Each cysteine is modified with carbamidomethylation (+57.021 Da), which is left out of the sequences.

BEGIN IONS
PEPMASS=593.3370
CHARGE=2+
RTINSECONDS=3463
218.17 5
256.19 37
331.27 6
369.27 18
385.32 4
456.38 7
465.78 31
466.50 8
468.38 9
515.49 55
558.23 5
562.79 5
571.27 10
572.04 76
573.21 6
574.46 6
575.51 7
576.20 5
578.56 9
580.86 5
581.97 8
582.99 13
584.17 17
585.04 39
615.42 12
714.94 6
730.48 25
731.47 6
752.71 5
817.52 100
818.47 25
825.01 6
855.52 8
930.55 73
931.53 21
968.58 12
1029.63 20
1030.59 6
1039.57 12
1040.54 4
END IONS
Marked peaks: 218.17 = y2; 256.19 = b2; 331.27 = y3; 369.27 = b3; 456.38 = b4; 465.78 = y8^2; 468.38 = y4; 515.49 = y9^2; 571.27 = b5; 584.17 = precursor-18^2; 615.42 = y5; 730.48 = y6; 731.47 = y6 isotope; 817.52 = y7; 818.47 = y7 isotope; 855.52 = b7; 930.55 = y8; 931.53 = y8 isotope; 968.58 = b8; 1029.63 = y9; 1030.59 = y9 isotope; 1039.57 = b9; 1040.54 = b9 isotope
Sequence: (+43.01)-IVISDFHLAK
Reliability: likely, 75%

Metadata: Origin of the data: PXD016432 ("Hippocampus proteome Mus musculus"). The sample was obtained from Mus musculus. The digesting enzyme was trypsin. Measured on Orbitrap Fusion ETD (CID). The fragment scans are low resolution (about ±0.5 m/z).